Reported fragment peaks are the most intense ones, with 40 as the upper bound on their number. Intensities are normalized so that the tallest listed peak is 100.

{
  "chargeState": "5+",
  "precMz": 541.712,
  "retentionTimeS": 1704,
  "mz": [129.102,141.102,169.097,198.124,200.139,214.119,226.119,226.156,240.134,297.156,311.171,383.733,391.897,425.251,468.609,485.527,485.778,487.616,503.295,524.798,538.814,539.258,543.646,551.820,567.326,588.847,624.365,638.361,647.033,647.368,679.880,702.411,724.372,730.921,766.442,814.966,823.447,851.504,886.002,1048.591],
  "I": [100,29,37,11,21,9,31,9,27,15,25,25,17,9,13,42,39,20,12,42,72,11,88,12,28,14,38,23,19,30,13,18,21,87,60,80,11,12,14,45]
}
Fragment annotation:
ion	m/z
PA-CO internal	141.102
PA internal	169.097
a2	198.124
AK internal	200.139
AAA internal	214.119
b2	226.119
KP internal	226.156
b5-NH3(2+)	240.134
b3	297.156
b7-NH3(2+)	311.171
b8(2+)	383.733
b13(3+)	391.897
b4	425.251
y13(3+)	468.609
y14(3+)	487.616
b11(2+)	503.295
y9(2+)	524.798
b12(2+)	538.814
y4	539.258
y16(3+)	543.646
b6	567.326
y10(2+)	588.847
y11(2+)	624.365
b7	638.361
y20(3+)	647.033
y20(3+) isotope	647.368
b16(2+)	679.880
y13(2+)	702.411
y6	724.372
y14(2+)	730.921
y16(2+)	814.966
y7	823.447
y18(2+)	886.002
y9	1048.591
Shortlist:
- PQAKAAAKPAAAPAGGVAKPKVGKSRNY: high, 99%
Modifications: none
Explained intensity: 78%
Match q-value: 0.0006
Protein: Large ribosomal subunit protein eL6 (LOC113503104, A0A7E5WJ27)
Termini: one end was not made by the enzyme
Order not fixed by the main ion series: P1-Q2, P9-A10, P20-K21, G23-K24, S25-Y28

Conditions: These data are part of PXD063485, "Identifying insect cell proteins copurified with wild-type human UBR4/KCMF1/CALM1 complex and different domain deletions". Species: Trichoplusia ni. Recorded for this sample: strain: High Five cells; material: purified recombinant human UBR4/KCMF1/CALM1 complex with copurified insect proteins; extract: HisTrap affinity and size-exclusion purification. The proteins were cleaved with Asp-N. For these measurements the instrument was Orbitrap Exploris 480 and fragmentation was done by HCD.